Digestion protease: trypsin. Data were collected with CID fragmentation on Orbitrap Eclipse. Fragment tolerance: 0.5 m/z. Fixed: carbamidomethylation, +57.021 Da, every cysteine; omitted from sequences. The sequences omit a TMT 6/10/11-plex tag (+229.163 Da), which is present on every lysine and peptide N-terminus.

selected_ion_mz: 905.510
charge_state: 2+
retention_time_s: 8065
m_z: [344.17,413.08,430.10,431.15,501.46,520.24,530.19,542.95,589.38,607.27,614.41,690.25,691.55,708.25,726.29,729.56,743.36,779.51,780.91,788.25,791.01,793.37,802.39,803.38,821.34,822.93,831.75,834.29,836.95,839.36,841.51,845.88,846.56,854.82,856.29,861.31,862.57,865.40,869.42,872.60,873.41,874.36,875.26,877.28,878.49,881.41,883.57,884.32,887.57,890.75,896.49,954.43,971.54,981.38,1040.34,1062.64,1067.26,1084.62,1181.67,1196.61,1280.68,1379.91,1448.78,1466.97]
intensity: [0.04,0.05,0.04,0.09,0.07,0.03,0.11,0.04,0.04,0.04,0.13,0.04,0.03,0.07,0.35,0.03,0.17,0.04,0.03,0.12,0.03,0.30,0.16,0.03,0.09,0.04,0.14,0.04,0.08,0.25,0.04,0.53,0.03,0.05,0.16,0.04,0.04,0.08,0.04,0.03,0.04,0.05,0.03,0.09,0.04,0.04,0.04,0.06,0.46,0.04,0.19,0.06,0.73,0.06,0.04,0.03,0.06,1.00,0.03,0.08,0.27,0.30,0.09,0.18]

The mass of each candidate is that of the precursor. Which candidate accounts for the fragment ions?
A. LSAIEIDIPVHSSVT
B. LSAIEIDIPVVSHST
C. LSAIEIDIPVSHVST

Choose B, LSAIEIDIPVVSHST. Per candidate, the matched b and y ions number 16 for A, 21 for B and 17 for C.

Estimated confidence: 99%
Peak labels:
344.17 y3
431.15 y4
530.19 y5
726.29 y7
839.36 y8
954.43 y9
1196.61 y11
614.41 b4
743.36 b5
971.54 b7
1084.62 b8
1181.67 b9
1280.68 b10
1379.91 b11
1466.97 b12
802.39 b13(2+)
845.88 b14(2+)
413.08 y4-H2O
708.25 y7-H2O
821.34 y8-H2O
1448.78 b12-H2O
836.95 b14-H2O(2+)
896.49 p-H2O(2+)